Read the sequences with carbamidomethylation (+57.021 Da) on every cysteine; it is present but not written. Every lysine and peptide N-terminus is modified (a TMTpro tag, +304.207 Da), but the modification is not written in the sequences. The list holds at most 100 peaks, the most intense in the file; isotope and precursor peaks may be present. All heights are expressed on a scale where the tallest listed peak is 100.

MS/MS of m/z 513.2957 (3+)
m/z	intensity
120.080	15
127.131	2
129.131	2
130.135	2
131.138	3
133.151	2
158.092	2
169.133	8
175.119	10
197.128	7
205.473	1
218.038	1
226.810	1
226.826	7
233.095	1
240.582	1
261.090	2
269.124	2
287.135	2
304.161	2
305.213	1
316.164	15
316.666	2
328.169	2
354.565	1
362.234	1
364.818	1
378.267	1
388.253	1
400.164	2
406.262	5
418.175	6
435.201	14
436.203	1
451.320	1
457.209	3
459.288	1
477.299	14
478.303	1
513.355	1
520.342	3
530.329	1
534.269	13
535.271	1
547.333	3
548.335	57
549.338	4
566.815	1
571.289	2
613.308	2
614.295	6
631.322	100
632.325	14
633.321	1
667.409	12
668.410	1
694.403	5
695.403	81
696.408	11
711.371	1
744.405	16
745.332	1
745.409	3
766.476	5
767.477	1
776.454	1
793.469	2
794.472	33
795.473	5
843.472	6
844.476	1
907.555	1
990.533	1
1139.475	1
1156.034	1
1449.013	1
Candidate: TAAFVIPVMER
Match probability: 99%
Modifications: only the fixed ones
Chemical formula: C64[13C]7H117N15[15N]2O18S
Theoretical neutral mass: 1536.8659 Da
Precursor error: -0.4 ppm
Explained intensity: 93%
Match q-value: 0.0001
Protein match: ATP-dependent RNA helicase (rhlB, Q6MHS8)
Taxon: Bdellovibrio bacteriovorus
Observed mass: 1536.865 Da
Interpreted peaks: [(120.080, "imm F"), (127.131, "reporter ion"), (129.131, "reporter ion"), (130.135, "reporter ion"), (131.138, "reporter ion"), (133.151, "reporter ion"), (158.092, "y1-NH3+"), (169.133, "int(PV-CO)"), (175.119, "y1+"), (197.128, "int(PV)"), (233.095, "int(ME-CO)"), (261.090, "int(ME)"), (287.135, "y2-NH3+"), (304.161, "y2+"), (305.213, "intact tag"), (316.164, "y5++"), (316.666, "y5++ 13C"), (328.169, "int(PVM)"), (378.267, "a1+"), (406.262, "b1+"), (418.175, "y3-NH3+"), (435.201, "y3+"), (436.203, "y3+ 13C"), (457.209, "int(PVME)"), (459.288, "b2-H2O+"), (477.299, "b2+"), (478.303, "b2+ 13C"), (520.342, "a3+"), (530.329, "b3-H2O+"), (534.269, "y4+"), (535.271, "y4+ 13C"), (548.335, "b3+"), (549.338, "b3+ 13C"), (566.815, "y10++"), (613.308, "y5-H2O+"), (614.295, "y5-NH3+"), (631.322, "y5+"), (632.325, "y5+ 13C"), (667.409, "a4+"), (668.410, "a4+ 13C"), (695.403, "b4+"), (696.408, "b4+ 13C"), (744.405, "y6+"), (745.409, "y6+ 13C"), (766.476, "a5+"), (767.477, "a5+ 13C"), (776.454, "b5-H2O+"), (794.472, "b5+"), (795.473, "b5+ 13C"), (843.472, "y7+"), (844.476, "y7+ 13C"), (907.555, "b6+"), (990.533, "y8+")]

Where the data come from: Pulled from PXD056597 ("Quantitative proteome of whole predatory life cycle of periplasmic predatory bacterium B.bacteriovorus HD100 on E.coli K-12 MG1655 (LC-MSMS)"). The sample was sourced from Bdellovibrio bacteriovorus HD100. Conditions of this sample: strain: HD100 and K-12 MG1655; material: cell pellet; genotype: wild type; medium: Ca/HEPES buffer. Protein digestion was performed with trypsin. The measurements were made on Orbitrap Fusion Lumos.